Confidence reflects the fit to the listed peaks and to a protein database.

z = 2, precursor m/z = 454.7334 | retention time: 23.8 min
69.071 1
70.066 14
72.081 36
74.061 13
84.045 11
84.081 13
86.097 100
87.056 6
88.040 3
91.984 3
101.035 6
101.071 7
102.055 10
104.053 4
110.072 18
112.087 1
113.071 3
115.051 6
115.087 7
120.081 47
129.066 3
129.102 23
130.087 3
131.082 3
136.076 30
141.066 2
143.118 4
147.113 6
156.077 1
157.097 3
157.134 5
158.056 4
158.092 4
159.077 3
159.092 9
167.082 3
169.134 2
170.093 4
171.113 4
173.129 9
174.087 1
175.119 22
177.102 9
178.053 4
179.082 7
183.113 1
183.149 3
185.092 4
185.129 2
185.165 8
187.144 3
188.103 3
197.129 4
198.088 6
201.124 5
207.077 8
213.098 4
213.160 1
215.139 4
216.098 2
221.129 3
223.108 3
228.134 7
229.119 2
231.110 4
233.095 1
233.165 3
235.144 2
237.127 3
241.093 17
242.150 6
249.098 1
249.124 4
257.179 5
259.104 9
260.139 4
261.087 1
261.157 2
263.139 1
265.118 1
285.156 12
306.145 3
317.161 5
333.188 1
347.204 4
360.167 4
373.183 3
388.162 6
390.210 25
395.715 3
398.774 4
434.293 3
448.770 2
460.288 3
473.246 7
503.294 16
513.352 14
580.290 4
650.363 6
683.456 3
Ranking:
* (carb)-GGTFLGSAR | 80%
* another sequence or form | 20%
Annotation:
74.061  T immonium
86.097  L/I immonium
101.035  b1
112.087  R-NH3 immonium
120.081  F immonium
158.056  b2
158.092  y1-NH3
175.119  y1
198.088  int GSA-H2O
216.098  int GSA
231.110  a3
241.093  b3-H2O
259.104  b3
306.145  int GTF
333.188  y3
373.183  y4-NH3
388.162  b4-H2O
390.210  y4
395.715  y8-H2O²⁺
503.294  y5
650.363  y6

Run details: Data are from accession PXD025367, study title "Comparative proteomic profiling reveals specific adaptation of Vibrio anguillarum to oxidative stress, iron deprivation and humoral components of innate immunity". The material is from Vibrio anguillarum. The proteins were cleaved with trypsin. The spectra come from Q Exactive, and fragmentation was by HCD.